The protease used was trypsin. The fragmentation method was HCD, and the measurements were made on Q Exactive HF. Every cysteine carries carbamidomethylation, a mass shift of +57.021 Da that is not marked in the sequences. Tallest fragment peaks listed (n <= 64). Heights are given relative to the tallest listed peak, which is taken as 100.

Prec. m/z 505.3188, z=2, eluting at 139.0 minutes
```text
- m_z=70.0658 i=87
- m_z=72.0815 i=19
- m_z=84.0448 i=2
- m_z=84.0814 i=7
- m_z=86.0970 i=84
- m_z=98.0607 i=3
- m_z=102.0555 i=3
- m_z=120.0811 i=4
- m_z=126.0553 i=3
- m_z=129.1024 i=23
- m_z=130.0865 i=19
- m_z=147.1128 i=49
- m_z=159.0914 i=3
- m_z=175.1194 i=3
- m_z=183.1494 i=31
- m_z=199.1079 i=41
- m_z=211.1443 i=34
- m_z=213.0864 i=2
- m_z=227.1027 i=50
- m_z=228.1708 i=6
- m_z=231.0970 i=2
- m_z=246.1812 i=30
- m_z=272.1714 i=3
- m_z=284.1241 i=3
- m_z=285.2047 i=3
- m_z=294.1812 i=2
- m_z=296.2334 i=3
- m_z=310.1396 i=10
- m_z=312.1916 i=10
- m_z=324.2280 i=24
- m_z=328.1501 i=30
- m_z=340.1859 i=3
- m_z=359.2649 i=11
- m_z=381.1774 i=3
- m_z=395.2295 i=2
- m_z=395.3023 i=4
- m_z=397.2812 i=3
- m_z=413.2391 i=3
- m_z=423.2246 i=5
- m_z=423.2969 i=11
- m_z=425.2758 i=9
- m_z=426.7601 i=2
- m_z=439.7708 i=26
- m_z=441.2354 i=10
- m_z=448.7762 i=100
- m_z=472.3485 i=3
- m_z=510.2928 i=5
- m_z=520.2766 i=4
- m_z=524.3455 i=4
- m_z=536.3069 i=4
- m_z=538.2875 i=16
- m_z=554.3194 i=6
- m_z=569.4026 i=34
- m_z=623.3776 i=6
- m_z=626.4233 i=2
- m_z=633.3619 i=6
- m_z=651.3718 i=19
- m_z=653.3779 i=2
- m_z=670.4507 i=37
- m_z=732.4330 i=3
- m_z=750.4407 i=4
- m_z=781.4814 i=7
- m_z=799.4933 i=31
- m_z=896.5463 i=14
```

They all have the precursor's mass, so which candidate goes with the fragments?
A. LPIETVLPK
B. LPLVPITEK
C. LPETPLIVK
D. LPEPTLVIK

Choice C (LPETPLIVK). b and y ions that find a matching peak: 8 for A, 7 for B, 15 for C and 12 for D.

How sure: confident
Fragment ions: y8(2+) 448.7762 | imm(P) 70.0658 | imm(L/I) 86.0970 | int. PE 227.1027 | y1 147.1128 | int. TP 199.1079 | y6 670.4507 | b2 211.1443 | y5 569.4026 | a2 183.1494 | y7 799.4933 | y2 246.1812 | int. PET 328.1501 | y8-H2O(2+) 439.7708 | int. PLI 324.2280 | y1-H2O 129.1024 | y1-NH3 130.0865 | b6 651.3718 | imm(V) 72.0815 | b5 538.2875 | y8 896.5463 | y3 359.2649 | int. PLIV 423.2969 | a3 312.1916 | b4 441.2354 | int. PET-H2O 310.1396 | int. TPLI 425.2758 | imm(K-NH3) 84.0814 | y7-H2O 781.4814 | b6-H2O 633.3619 | a6 623.3776 | y2-H2O 228.1708 | b4-H2O 423.2246 | a5 510.2928 | b5-H2O 520.2766 | imm(E) 102.0555 | b3 340.1859 | a4 413.2391 | y5(2+) 285.2047 | y4 472.3485 | imm(E-H2O) 84.0448 | int. ET 231.0970 | int. ET-H2O 213.0864